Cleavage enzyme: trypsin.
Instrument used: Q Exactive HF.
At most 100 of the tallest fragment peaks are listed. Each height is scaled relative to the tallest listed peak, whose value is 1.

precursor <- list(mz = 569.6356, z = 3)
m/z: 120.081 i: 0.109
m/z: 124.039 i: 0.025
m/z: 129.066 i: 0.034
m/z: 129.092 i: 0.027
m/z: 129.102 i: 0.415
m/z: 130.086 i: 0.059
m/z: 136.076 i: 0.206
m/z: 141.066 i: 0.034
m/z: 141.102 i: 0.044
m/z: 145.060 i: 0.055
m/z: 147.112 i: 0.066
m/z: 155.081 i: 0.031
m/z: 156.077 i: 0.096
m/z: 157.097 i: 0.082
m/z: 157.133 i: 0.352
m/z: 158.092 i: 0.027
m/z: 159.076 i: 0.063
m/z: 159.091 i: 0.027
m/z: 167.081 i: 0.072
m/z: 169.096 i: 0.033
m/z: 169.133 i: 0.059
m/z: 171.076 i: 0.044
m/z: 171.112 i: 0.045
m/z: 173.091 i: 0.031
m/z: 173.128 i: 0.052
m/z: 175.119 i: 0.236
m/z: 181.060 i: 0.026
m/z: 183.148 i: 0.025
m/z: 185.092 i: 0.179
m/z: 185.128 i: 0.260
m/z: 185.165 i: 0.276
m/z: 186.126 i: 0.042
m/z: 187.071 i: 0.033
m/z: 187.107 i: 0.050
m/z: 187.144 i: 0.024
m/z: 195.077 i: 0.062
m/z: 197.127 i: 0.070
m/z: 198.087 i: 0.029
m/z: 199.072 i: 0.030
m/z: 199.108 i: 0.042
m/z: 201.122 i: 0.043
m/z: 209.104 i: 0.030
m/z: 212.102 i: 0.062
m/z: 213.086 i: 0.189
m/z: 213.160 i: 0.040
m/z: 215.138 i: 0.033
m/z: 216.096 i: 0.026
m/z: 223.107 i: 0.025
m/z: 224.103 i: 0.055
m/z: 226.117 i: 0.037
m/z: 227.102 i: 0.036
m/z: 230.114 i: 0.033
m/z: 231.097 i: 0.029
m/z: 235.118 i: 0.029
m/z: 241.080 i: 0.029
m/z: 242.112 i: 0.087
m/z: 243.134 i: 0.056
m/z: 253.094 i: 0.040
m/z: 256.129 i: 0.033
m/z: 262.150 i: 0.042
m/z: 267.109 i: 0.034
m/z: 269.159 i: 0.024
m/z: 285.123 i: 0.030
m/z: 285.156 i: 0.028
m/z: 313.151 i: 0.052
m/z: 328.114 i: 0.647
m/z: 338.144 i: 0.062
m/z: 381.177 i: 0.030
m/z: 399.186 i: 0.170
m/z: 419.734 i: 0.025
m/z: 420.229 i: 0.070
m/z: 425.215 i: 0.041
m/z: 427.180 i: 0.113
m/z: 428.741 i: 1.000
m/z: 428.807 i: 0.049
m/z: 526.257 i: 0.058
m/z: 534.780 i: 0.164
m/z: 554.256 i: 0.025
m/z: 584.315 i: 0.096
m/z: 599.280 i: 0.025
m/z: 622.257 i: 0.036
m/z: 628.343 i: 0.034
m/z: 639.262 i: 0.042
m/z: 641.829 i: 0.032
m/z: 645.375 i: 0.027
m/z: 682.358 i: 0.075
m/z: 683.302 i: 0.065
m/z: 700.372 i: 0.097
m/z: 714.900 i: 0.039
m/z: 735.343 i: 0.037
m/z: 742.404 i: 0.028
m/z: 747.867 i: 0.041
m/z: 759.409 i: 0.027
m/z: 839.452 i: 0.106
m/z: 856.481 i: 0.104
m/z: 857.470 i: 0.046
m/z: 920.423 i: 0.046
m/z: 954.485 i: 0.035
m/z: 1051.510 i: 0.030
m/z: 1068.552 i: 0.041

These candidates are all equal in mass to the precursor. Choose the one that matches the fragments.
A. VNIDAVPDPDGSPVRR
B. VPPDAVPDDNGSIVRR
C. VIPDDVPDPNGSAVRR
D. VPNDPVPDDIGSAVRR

Answer: C
Matches (b and y ions) = 1 for A, 2 for B, 10 for C and 3 for D.

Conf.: good, 90%
Fragment matches:
ion	m/z
y1 +R	175.119
y6	645.375
y8 +PN	856.481
y8++	428.741
y10 +PD	1068.552
y10++	534.780
y11++ +V	584.315
y12++ +D	641.829
y14++ +PD	747.867
b2 +VI	213.160
y1-NH3	158.092
y8-NH3	839.452
y8-H2O++	419.734
y8-NH3++	420.229
y9-NH3	954.485
a2	185.165
internal-GSA-H2O	198.087
internal-GSA	216.096
internal-PDD	328.114
internal-PDDV	427.180
internal-PNGSAV	526.257
internal-PDDVPD	639.262